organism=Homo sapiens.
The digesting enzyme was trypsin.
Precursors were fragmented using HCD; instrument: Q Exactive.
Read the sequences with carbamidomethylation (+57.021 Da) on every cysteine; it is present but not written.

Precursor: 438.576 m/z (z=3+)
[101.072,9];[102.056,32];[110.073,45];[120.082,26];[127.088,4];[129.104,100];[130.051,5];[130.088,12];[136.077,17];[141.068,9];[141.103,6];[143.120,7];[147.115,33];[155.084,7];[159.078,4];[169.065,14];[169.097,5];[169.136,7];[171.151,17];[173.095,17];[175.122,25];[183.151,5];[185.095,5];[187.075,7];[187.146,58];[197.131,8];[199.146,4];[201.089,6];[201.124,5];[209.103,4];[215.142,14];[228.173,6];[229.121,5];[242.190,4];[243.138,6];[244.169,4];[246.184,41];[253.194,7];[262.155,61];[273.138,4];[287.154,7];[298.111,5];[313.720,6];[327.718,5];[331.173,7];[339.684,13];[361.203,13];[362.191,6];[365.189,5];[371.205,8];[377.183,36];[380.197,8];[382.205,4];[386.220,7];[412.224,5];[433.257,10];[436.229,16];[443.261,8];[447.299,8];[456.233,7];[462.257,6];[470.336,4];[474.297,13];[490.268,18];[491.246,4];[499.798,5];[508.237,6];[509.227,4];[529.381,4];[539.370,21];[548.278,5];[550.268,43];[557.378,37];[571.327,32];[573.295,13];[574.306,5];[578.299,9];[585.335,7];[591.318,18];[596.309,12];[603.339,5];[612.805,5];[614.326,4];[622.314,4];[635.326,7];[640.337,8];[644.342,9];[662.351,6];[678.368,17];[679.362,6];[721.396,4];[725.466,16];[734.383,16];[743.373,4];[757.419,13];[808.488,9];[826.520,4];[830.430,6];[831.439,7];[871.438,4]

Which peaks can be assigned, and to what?
* 102.056 = a1
* 129.104 = y1-H2O
* 130.088 = y1-NH3
* 147.115 = y1
* 159.078 = a2
* 169.065 = b2-H2O
* 187.075 = b2
* 228.173 = y2-H2O
* 246.184 = y2
* 298.111 = b3-H2O
* 443.261 = y8++
* 474.297 = y4
* 499.798 = y9++
* 585.335 = y5-H2O
* 596.309 = b6-H2O
* 603.339 = y5
* 614.326 = b6
* 757.419 = y7

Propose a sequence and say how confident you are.
EGELKGPELDVK
Confidence: 0.99
Close rivals: none close

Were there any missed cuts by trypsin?
1 skipped, after K5.

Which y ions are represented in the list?
y1, y2, y4, y5, y7, y8 and y9.

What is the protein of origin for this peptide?
Neuroblast differentiation-associated protein AHNAK (AHNAK, Q09666), residues 2338 to 2349.

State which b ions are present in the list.
b2 and b6.